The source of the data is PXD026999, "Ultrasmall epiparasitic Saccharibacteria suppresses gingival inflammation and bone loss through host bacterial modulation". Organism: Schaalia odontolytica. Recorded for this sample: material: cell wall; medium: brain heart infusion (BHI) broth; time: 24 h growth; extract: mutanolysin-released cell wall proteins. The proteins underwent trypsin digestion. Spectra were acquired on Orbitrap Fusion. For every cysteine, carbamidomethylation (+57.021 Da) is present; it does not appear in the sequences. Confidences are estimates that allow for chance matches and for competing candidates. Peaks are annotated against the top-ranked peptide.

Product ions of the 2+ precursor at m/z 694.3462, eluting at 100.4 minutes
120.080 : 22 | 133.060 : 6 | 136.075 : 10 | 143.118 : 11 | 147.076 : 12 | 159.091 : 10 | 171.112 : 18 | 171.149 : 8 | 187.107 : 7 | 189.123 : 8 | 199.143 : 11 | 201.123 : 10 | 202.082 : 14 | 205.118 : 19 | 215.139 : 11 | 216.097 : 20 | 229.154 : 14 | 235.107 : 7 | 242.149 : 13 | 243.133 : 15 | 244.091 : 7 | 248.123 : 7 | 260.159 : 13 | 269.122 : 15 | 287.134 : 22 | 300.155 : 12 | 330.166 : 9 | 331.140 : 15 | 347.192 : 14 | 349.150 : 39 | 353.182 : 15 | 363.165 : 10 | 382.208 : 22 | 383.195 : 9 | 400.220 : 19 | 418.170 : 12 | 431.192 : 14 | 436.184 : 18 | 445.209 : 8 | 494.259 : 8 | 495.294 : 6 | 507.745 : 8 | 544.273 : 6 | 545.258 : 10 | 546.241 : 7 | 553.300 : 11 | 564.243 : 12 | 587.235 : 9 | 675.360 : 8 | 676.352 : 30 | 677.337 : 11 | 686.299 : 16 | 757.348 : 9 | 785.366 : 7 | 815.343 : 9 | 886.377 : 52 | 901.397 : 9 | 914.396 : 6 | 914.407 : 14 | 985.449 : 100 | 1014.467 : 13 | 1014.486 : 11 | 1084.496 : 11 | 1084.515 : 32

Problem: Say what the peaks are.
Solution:
143.118 → a2
171.112 → b2
187.107 → y2-18
205.118 → y2
300.155 → b3
886.377 → b8
985.449 → b9
1084.515 → b10

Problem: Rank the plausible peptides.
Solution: AVEVDQDEVVVVS
Probability correct: 0.90

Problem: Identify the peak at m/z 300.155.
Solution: m/z 300.155 is labelled b3, which refers to the first 3 residues (AVE), charge 1+.

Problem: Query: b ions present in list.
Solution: b2, b3, b8, b9 and b10.

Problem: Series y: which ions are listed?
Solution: y2.